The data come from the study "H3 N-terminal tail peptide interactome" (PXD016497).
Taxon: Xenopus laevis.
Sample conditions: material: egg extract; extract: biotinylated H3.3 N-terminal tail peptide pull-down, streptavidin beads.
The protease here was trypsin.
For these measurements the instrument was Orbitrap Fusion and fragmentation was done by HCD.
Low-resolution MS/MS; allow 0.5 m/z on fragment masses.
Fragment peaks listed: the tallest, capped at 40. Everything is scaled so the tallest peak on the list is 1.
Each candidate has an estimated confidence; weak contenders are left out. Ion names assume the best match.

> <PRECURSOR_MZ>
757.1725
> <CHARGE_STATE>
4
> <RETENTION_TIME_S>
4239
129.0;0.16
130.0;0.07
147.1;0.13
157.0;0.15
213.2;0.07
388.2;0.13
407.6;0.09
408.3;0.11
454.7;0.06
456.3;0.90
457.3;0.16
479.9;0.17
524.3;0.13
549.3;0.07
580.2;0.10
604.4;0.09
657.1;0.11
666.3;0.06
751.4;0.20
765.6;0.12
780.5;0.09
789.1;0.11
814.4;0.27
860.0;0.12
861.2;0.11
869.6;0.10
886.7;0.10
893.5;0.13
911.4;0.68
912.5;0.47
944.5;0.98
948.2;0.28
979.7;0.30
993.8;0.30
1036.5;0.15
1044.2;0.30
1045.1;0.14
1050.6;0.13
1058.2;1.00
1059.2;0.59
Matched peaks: y1 +K 147.1 | y3 +LQ 388.2 | y7 814.4 | y8 +P 911.4 | y8(2+) 456.3 | y15(2+) 860.0 | b7 751.4 | b14(2+) 789.1 | b17(2+) +PVN 944.5 | b18(2+) +V 993.8 | b19(2+) +E 1058.2 | y1-H2O 129.0 | y8-H2O 893.5 | a2 157.0 | y5 or b6-H2O 604.4 | y8 M+1 912.5
Assignment: ALPRPSEVNETILRPVNVEPPLTDLQK
Conf.: very likely, 90%
Next best: none in contention
Modified residues: none; Formula: C134H225N37O42; Monoisotopic mass: 3024.6608 Da; Cleavages seen: 9 of 26; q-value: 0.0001; Neutral mass: 3024.661 Da